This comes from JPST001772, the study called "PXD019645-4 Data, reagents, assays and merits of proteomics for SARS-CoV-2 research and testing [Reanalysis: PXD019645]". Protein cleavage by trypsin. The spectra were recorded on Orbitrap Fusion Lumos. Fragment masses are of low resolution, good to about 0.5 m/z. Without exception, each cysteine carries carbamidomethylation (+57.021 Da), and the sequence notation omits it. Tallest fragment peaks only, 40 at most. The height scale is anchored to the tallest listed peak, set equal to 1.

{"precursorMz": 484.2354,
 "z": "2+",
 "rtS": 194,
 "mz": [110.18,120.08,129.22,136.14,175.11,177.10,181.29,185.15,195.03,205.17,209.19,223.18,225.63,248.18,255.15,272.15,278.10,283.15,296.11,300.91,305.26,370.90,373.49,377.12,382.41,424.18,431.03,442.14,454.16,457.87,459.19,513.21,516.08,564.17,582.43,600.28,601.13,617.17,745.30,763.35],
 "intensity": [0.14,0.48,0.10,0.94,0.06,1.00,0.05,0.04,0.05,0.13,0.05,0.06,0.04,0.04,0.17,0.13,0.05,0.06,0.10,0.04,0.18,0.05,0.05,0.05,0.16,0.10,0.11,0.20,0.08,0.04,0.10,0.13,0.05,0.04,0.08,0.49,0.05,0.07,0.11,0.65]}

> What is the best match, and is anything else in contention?
GFYSAHGTK
Assignment confidence: confident

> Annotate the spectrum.
248.18,y2
305.26,y3
442.14,y4
513.21,y5
600.28,y6
300.91,y6 2+
763.35,y7
382.41,y7 2+
205.17,b2
129.22,y1-H2O
424.18,y4-H2O
745.30,y7-H2O
177.10,a2
110.18,imm. H
120.08,imm. F
136.14,imm. Y
601.13,y6 M+1